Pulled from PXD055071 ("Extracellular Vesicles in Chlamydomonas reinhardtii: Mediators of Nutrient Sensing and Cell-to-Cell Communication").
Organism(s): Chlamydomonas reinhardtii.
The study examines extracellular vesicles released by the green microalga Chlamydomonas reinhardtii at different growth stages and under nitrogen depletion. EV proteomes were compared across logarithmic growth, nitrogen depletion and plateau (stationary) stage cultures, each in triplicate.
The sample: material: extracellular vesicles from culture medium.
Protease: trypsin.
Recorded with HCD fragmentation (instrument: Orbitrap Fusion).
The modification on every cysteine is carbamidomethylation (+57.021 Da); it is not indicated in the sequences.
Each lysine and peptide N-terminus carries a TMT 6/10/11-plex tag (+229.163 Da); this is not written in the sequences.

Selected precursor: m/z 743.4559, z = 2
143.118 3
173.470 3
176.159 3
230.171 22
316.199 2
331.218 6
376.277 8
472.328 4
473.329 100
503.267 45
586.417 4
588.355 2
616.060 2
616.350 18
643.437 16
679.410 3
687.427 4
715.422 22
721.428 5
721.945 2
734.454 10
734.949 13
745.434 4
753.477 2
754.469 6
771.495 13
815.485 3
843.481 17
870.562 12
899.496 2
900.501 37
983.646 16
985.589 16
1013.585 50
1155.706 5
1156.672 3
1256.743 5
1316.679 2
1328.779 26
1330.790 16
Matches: {"TGDIVQGIPK": "confident"}
Mods: only the fixed ones | Monoisotopic mass: 1484.8968 Da | Neutral mass: 1484.897 Da | Order taken from the database: G2-D3
What each peak is:
- y(1), 376.277
- y(2), 473.329
- y(3), 586.417
- y(4), 643.437
- y(5), 771.495
- y(6), 870.562
- y(7), 983.646
- y(9), 1155.706
- b(1), 331.218
- b(3), 503.267
- b(4), 616.350
- b(5), 715.422
- b(6), 843.481
- b(7), 900.501
- b(8), 1013.585
- y(5)-NH3, 754.469
- a(4), 588.355
- a(5), 687.427
- a(6), 815.485
- a(8), 985.589
- precursor-H2O++, 734.454
- precursor-NH3++, 734.949
- whole tag, 230.171